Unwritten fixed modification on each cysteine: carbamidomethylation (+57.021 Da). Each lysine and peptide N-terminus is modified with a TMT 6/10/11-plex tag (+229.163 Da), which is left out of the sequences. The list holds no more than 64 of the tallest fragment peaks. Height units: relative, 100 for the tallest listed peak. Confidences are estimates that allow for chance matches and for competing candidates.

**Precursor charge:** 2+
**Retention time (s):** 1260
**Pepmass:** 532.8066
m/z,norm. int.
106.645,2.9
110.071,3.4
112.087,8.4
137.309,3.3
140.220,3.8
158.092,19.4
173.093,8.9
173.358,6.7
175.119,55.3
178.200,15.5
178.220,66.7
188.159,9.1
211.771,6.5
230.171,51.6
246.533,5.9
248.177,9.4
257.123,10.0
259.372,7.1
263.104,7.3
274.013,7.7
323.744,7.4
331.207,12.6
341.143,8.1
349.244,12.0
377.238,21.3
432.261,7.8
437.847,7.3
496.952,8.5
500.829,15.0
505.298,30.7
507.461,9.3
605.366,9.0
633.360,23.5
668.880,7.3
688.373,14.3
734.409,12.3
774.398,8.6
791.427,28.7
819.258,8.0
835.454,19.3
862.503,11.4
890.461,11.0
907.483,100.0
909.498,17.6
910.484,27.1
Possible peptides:
- FQQTGVR (98%)
Calculated monoisotopic mass: 1063.5977 Da | Error: +0.9 ppm | Explained intensity: 42% | Backbone bonds with an ion: 6 of 6 | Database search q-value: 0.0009 | Taxon: Mus musculus | Measured neutral mass: 1063.599 Da | Stretches of unproven order: none
Annotated peaks: 112.087 is Imm-R-NH3, 158.092 is y1-NH3, 175.119 is y1, 230.171 is tag ion, 331.207 is y3, 349.244 is a1, 377.238 is b1, 432.261 is y4, 505.298 is b2, 605.366 is a3, 633.360 is b3, 688.373 is y6, 734.409 is b4, 774.398 is b5-NH3, 791.427 is b5

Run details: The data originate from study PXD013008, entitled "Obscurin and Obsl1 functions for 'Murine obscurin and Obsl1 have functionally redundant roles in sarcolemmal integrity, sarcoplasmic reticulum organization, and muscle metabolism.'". The origin of the sample is Mus musculus. Conditions of this sample: run type: fraction series; material: soleus muscle. For digestion, trypsin was used. Precursors were fragmented using HCD; instrument: LTQ Orbitrap Elite.